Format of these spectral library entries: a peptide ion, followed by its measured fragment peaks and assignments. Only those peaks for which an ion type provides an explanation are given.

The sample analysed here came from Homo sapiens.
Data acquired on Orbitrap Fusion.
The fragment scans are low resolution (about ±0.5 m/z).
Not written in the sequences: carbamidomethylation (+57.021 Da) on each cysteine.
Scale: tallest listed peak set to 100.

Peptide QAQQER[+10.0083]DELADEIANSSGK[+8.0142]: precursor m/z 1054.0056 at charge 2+
212.11 11 y2
299.08 21 y3
328.18 9 b3
368.14 10 y4-H2O
386.19 36 y4
387.14 5 y4 isotope
483.21 7 y5-NH3
500.20 27 y5
501.28 5 y5 isotope
553.25 5 y6-H2O
554.24 7 y6-NH3
571.18 33 y6
684.38 16 y7
685.35 6 y7 isotope
712.43 15 b12 2+
795.38 9 y8-H2O
813.40 20 y8
814.35 7 y8 isotope
849.39 5 b7-NH3
866.43 8 b7
867.58 5 b7 isotope
928.33 8 y9
978.25 6 b8-NH3
995.47 15 b8
996.33 6 b8 isotope
999.44 8 y10
1045.23 100 p-H2O 2+
1108.46 8 b9
1112.50 6 y11
1162.43 6 b10-NH3
1179.47 12 b10
1180.50 11 b10 isotope
1276.62 7 b11-H2O
1277.51 8 b11-NH3
1278.46 6 b11-NH3 isotope
1294.50 24 b11
1295.47 19 b11 isotope
1339.44 5 y13-NH3
1406.49 7 b12-NH3
1423.49 19 b12
1424.50 12 b12 isotope
1519.59 9 b13-NH3
1536.64 11 b13
1590.65 5 b14-NH3
1607.64 10 b14
1608.74 8 b14 isotope
1721.60 6 b15
P(correct): 0.99

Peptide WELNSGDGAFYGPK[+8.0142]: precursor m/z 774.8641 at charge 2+
137.10 7 y1-H2O
155.04 13 y1
234.12 12 y2-H2O
252.18 24 y2
288.11 46 a2
298.07 7 b2-H2O
309.15 61 y3
316.11 100 b2
411.21 6 b3-H2O
429.21 23 b3
472.27 59 y4
473.25 10 y4 isotope
526.20 7 b4-NH3
543.24 9 b4
619.34 37 y5
620.29 7 y5 isotope
690.26 13 y6
747.38 62 y7
748.43 14 y7 isotope
859.37 11 b8
860.39 6 b8 isotope
862.45 22 y8
863.33 8 y8 isotope
919.38 52 y9
920.33 25 y9 isotope
988.45 7 y10-H2O
1006.37 75 y10
1007.42 40 y10 isotope
1120.46 64 y11
1121.41 34 y11 isotope
1215.54 7 y12-H2O
1233.53 68 y12
1234.52 38 y12 isotope
1362.59 14 y13
1363.54 10 y13 isotope
P(correct): 0.99

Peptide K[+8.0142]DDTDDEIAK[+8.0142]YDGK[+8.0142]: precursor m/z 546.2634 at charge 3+
136.09 27 imm(Y)
137.12 100 y1-H2O
155.10 18 y1
194.11 13 y2-H2O
212.15 65 y2
252.10 6 b2
314.02 10 y8 3+ or y5 2+
327.18 22 y3
367.14 7 b3
472.21 10 y4-H2O
490.11 35 y4
491.16 10 y4 isotope
583.24 14 b5
584.18 6 b5 isotope
585.30 7 y10 2+
626.37 29 y5
627.38 11 y5 isotope
679.32 12 y6-H2O
680.26 18 b6-H2O
693.29 7 y12 2+
697.33 57 y6
713.48 7 b12 2+
810.37 22 y7
811.33 9 y7 isotope
827.24 23 b7
828.26 14 b7 isotope
939.41 6 y8
940.41 11 b8
941.33 6 b8 isotope
1054.53 7 y9
P(correct): 0.99